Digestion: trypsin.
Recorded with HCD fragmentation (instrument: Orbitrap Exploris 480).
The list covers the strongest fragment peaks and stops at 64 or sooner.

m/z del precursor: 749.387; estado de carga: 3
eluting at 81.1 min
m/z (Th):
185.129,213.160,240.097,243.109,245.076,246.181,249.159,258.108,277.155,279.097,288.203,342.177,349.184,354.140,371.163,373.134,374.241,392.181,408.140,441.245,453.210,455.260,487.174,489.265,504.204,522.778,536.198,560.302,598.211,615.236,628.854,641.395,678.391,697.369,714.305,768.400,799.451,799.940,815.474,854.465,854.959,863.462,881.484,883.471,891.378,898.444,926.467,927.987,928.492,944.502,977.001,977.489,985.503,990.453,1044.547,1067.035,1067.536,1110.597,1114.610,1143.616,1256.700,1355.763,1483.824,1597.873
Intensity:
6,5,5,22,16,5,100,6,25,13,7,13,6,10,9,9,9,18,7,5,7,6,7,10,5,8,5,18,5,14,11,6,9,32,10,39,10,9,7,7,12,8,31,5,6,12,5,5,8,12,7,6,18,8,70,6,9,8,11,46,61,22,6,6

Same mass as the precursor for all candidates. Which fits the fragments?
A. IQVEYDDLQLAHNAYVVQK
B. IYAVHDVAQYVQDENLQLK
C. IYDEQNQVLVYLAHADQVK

Option C: IYDEQNQVLVYLAHADQVK.

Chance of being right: 99%
Assigned peaks:
246.181  y2
374.241  y3
489.265  y4
560.302  y5
697.369  y6
349.184  y6^2
768.400  y7
881.484  y8
441.245  y8^2
1044.547  y9
522.778  y9^2
1143.616  y10
1256.700  y11
628.854  y11^2
1355.763  y12
678.391  y12^2
1483.824  y13
1597.873  y14
863.462  y15^2
927.987  y16^2
985.503  y17^2
1067.035  y18^2
277.155  b2
392.181  b3
891.378  b7
990.453  b8
854.465  y15-H2O^2
854.959  y15-NH3^2
249.159  a2
185.129  internal LA
213.160  internal VL
240.097  internal EQ-H2O
243.109  internal QN
245.076  internal DE
258.108  internal EQ
279.097  internal YD
342.177  internal NQV
373.134  internal DEQ
408.140  internal YDE
455.260  internal NQVL
536.198  internal YDEQ
928.492  y16^2 isotope
1067.536  y18^2 isotope